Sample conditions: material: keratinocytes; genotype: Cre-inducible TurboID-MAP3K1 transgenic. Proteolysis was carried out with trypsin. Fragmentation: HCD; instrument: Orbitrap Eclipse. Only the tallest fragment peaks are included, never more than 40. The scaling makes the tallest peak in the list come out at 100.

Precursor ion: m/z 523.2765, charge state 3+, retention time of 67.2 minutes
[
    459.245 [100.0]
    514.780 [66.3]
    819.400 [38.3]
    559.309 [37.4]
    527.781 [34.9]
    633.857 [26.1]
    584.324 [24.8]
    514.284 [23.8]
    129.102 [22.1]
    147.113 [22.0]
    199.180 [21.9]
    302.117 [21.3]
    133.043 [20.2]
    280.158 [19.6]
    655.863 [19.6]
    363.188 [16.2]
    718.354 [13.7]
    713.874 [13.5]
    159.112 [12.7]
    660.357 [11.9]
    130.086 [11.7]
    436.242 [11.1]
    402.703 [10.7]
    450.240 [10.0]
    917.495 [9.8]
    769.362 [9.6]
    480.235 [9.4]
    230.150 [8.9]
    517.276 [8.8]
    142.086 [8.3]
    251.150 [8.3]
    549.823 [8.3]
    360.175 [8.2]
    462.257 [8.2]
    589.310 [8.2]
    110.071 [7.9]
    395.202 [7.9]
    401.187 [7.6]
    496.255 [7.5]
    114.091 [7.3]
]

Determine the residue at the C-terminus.
Lysine, K.

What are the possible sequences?
- [+27.9949]-LC[+57.0215]VLHEKTPVSEK (prob. 85%)
- another sequence or form (prob. 15%)

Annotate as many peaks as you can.
147.113  y1
363.188  y3
462.257  y4
559.309  y5
280.158  y5 2+
660.357  y6
917.495  y8
527.781  y9 2+
584.324  y10 2+
633.857  y11 2+
713.874  y12 2+
142.086  b1
302.117  b2
401.187  b3
129.102  y1-H2O
130.086  y1-NH3
496.255  b4-H2O
114.091  a1
517.276  prec-H2O 3+
230.150  int KT
251.150  int LH
395.202  int HEK
110.071  imm. H
133.043  imm. C(cam)